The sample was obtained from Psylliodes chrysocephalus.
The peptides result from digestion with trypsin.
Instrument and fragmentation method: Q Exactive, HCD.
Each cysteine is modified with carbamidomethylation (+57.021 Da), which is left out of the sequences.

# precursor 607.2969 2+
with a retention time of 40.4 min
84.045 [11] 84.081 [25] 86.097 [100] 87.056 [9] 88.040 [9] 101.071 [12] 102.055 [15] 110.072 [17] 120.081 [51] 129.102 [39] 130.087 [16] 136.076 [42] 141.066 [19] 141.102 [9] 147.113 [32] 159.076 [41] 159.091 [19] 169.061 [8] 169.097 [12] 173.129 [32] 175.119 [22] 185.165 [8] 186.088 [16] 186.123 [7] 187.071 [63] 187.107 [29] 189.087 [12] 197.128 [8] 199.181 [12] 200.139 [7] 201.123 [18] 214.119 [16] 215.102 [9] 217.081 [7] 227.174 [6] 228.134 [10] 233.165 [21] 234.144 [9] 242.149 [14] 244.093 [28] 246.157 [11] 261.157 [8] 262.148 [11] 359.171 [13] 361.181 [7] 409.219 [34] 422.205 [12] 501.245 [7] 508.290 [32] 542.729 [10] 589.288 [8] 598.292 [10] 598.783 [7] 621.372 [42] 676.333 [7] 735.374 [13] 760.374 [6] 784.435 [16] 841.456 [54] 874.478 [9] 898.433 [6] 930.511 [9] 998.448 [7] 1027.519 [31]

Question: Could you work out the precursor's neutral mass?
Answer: 1212.579 Da [(m/z − 1.00728) × 2].

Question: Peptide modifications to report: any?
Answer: None.

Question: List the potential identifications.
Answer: GEGEGYLVFSR
P(correct): 99%
Close rivals: none close

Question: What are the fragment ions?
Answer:
* 84.045 = immonium E-H2O
* 86.097 = immonium L/I
* 102.055 = immonium E
* 120.081 = immonium F
* 136.076 = immonium Y
* 159.076 = a2
* 169.061 = b2-H2O
* 175.119 = y1
* 187.071 = b2
* 244.093 = b3
* 262.148 = y2
* 409.219 = y3
* 508.290 = y4
* 598.292 = precursor-H2O++
* 598.783 = precursor-NH3++
* 621.372 = y5
* 784.435 = y6
* 841.456 = y7
* 1027.519 = y9

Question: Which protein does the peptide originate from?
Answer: Acetyl-coenzyme A synthetase (PSYICH_LOCUS9216, A0A9P0D102), residues 479 to 489.

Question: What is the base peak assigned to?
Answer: The ion at m/z 86.097 is immonium L/I, corresponding to the immonium ion of leucine or isoleucine.